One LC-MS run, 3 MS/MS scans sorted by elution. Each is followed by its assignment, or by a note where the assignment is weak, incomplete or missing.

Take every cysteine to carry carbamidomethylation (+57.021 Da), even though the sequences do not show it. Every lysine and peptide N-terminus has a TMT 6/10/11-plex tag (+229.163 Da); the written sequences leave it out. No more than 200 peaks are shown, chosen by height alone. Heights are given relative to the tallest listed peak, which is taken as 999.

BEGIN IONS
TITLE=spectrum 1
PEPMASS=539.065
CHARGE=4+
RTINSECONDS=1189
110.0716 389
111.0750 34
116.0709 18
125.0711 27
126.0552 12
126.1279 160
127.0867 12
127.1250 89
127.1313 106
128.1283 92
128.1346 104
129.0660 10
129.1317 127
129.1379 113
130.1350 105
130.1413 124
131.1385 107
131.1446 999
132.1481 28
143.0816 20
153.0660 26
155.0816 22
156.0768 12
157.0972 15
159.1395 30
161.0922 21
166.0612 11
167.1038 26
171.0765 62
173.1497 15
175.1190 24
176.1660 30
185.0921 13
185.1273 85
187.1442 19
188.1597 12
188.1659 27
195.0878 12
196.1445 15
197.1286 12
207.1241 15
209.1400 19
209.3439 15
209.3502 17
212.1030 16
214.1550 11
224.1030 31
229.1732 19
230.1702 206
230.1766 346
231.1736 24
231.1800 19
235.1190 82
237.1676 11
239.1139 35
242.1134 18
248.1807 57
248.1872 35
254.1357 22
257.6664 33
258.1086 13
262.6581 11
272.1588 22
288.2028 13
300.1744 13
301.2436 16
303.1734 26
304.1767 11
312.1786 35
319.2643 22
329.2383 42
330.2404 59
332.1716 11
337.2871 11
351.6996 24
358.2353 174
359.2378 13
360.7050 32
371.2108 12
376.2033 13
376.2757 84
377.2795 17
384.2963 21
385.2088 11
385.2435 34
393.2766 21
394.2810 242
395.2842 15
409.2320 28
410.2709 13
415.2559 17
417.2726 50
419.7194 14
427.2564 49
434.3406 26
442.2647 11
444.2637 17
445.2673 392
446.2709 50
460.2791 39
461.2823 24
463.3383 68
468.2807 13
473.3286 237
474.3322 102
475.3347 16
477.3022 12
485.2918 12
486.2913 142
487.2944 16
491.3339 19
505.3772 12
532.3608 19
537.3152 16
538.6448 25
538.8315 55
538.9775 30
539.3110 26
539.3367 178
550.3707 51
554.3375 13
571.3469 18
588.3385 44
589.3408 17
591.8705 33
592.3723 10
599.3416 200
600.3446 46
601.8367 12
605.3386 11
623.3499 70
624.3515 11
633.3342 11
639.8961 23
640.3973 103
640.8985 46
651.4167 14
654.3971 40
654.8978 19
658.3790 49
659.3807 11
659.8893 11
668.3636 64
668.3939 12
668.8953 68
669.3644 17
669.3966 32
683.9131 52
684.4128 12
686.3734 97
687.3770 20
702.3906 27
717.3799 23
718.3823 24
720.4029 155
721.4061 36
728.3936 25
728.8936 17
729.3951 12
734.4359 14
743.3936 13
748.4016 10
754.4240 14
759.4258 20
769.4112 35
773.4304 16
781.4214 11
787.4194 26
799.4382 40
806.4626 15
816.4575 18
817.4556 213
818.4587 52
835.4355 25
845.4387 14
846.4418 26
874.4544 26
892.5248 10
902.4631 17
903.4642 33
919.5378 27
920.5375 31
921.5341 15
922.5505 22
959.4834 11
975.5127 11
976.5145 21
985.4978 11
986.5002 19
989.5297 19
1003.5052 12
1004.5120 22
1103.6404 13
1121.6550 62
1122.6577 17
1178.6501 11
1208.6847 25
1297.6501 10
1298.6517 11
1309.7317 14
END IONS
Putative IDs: unidentified

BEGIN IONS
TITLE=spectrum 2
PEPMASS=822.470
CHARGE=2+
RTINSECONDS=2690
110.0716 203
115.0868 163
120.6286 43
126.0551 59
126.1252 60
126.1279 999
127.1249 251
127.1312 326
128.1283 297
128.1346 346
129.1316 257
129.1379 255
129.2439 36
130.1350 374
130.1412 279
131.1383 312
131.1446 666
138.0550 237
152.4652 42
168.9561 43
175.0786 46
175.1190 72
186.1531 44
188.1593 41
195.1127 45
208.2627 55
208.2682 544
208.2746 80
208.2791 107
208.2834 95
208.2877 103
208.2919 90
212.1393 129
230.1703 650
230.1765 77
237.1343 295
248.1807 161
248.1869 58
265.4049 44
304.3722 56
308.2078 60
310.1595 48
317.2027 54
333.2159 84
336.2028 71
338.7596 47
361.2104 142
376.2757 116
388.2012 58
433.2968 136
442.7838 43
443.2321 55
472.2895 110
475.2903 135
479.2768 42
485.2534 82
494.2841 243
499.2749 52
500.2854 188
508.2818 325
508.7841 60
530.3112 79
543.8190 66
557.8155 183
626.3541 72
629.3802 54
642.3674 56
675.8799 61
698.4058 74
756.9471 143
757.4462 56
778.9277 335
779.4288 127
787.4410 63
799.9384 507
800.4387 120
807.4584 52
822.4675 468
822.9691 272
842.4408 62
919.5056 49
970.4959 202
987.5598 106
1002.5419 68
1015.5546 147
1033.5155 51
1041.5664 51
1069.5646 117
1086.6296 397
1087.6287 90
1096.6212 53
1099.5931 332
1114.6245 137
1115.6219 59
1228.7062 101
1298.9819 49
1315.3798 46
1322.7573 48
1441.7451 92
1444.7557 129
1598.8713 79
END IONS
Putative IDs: no confident match

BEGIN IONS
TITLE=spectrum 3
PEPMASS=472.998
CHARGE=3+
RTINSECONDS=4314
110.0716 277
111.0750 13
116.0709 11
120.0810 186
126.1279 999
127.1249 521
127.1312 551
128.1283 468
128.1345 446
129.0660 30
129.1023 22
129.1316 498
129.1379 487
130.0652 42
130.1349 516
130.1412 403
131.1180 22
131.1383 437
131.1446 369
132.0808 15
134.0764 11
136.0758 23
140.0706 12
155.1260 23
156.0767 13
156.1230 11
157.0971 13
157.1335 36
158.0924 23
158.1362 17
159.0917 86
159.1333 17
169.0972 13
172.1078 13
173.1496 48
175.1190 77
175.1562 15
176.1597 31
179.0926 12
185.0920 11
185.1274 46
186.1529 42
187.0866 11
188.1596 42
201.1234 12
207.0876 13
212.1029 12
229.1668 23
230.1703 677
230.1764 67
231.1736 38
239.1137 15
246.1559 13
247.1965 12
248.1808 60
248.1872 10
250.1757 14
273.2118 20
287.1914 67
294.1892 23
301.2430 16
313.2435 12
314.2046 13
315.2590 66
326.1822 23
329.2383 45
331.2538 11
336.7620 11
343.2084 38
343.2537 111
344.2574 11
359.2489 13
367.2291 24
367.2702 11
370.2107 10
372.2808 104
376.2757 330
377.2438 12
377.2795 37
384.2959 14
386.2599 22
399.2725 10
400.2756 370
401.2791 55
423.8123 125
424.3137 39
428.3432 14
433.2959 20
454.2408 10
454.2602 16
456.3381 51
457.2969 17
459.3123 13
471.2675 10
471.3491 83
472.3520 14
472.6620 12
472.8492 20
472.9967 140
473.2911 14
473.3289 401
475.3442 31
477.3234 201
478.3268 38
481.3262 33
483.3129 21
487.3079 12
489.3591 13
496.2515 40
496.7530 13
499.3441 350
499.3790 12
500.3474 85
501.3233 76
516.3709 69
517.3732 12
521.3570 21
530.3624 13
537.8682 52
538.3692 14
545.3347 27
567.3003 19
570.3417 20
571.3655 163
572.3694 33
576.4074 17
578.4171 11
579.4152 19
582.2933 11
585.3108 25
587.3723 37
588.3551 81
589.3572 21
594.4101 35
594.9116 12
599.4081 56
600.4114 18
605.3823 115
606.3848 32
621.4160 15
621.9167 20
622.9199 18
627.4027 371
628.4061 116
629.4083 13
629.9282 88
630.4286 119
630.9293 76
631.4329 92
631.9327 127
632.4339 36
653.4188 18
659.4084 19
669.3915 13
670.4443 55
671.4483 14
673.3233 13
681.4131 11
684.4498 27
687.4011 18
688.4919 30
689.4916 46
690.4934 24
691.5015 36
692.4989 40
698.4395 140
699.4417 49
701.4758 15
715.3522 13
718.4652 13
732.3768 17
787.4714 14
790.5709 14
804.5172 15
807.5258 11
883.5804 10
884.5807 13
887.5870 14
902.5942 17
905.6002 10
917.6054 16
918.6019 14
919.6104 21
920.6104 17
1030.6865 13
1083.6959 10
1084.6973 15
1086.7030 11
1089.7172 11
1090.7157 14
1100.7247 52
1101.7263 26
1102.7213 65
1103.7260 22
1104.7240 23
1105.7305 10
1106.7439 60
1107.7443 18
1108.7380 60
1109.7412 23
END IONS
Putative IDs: unidentified

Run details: The sample was sourced from Homo sapiens. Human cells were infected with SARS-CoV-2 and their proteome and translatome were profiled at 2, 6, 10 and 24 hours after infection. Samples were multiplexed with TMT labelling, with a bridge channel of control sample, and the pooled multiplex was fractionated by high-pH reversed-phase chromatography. Conditions of this sample: run type: fraction series; material: cells; fraction: 8. The proteins had been digested by trypsin. Setup: Q Exactive HF, HCD.